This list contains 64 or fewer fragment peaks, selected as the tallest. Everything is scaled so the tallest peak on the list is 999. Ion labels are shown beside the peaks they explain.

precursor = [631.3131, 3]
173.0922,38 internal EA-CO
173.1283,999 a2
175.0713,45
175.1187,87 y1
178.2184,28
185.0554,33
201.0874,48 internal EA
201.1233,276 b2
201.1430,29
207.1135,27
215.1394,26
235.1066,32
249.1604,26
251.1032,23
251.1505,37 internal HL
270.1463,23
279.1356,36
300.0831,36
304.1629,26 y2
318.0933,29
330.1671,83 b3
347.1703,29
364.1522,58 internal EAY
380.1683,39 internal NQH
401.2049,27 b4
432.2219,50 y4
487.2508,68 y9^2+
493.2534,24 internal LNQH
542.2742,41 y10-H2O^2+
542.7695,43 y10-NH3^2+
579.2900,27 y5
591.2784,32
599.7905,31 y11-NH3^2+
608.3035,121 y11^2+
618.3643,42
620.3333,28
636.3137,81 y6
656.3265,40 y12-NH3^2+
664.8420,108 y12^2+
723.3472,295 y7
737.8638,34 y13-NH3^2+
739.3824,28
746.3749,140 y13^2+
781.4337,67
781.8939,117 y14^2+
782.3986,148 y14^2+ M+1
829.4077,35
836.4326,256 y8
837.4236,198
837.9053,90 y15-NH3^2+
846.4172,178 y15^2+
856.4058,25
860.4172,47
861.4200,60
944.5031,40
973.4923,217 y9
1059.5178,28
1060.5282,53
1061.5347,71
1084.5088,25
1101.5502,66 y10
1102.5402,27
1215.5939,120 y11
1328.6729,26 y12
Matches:
1) SLEAYLNQHLSGFGAER (0.99)
Chemical formula: C83H126N24O27 | Precursor mass error: -2.6 ppm | Explained intensity: 77% | Backbone bonds with an ion: 14 of 16 | From protein: Acyl-CoA dehydrogenase family member 11 (ACAD11, Q709F0) | Organism: Homo sapiens | Order not fixed by the main ion series: S1-L2, G14-A15

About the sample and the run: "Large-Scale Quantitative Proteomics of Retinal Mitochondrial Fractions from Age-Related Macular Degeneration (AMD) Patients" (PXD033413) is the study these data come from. Taxon: Homo sapiens. The sample: material: retinal pigment epithelium, organelle-enriched fraction; clinical group: no AMD (Minnesota Grading System stage 1). For digestion, trypsin was used. Instrument of acquisition: Orbitrap Fusion Lumos.